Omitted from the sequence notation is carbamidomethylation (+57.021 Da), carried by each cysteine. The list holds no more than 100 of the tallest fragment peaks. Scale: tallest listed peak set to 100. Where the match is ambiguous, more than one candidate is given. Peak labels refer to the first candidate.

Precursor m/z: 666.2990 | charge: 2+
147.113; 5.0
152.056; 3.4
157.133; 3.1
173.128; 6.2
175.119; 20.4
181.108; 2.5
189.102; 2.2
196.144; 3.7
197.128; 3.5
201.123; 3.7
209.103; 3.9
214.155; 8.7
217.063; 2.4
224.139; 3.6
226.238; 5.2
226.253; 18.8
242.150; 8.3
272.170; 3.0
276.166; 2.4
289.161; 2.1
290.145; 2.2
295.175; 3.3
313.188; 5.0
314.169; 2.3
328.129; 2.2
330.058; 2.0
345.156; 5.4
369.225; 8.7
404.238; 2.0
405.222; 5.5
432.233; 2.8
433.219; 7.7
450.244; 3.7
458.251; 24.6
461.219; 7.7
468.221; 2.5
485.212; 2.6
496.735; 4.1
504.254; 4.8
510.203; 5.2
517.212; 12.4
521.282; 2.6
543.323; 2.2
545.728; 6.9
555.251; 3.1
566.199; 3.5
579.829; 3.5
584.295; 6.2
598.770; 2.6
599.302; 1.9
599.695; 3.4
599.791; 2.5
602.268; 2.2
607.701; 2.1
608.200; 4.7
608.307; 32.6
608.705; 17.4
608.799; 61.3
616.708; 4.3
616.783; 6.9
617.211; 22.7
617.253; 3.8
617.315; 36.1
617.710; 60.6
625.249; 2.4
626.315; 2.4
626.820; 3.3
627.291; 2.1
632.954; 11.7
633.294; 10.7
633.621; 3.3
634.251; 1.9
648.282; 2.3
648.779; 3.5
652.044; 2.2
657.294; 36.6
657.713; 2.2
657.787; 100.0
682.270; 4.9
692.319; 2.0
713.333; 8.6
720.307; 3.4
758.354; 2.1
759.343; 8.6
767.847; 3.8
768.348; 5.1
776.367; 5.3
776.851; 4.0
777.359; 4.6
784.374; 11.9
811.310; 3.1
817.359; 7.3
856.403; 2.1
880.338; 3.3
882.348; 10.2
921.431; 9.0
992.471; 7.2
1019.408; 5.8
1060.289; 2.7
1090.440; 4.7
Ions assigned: y1 +R = 175.119, y3 +PW = 458.251, y4 +S[+79.9663] = 625.249, y5 +G = 682.270, y6 +E = 811.310, y7 +A = 882.348, y8 +H = 1019.408, y8++ = 510.203, y9 +A = 1090.440, y9++ = 545.728, y10++ +L = 602.268, b2 +QL = 242.150, b3 +A = 313.188, b4 +H = 450.244, b5 +A = 521.282, y5-H3PO4 = 584.295, y6-H3PO4 = 713.333, y7-H3PO4 = 784.374, y8-H3PO4 = 921.431, y8-H3PO4++ = 461.219, y9-H3PO4 = 992.471, y9-H3PO4++ = 496.735, b2-H2O = 224.139, b3-H2O = 295.175, b4-H2O = 432.233, b4-NH3 = 433.219, b5-NH3 = 504.254, b6-NH3 = 633.294, b8-H3PO4 = 776.367, a2 = 214.155, precursor-H3PO4++ = 617.315, precursor-H2O++ = 657.294, precursor-NH3++ = 657.787, int AH-CO = 181.108, int AH = 209.103
Proposed sequence: QLAHAEGS[+79.9663]PWR
Confidence in the match: 99%
Alternatives: none in contention
PTMs: phosphorylation on S8
Theoretical neutral mass: 1330.5819 Da
Precursor mass error: +1.1 ppm
Share of listed intensity explained: 47%
Bonds covered: 9 of 10
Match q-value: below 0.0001
Order not fixed by the main ion series: P9-W10

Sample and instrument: Species: Arabidopsis thaliana. The study tracks how the Arabidopsis phosphoproteome responds to abscisic acid over time in shoots and roots. Two-week-old wild-type Col-0 seedlings were treated with 50 µM ABA for 0, 15, 30 and 90 min, with three independent biological replicates per condition. Sample conditions: strain: Col-0; genotype: wild type; material: shoot; treatment: abscisic acid (ABA); dose: 50 µM; time: 90 min; extract: phosphopeptide enrichment (HAMMOC). The sample was digested using trypsin. Spectra were acquired by HCD fragmentation; the instrument was Q Exactive.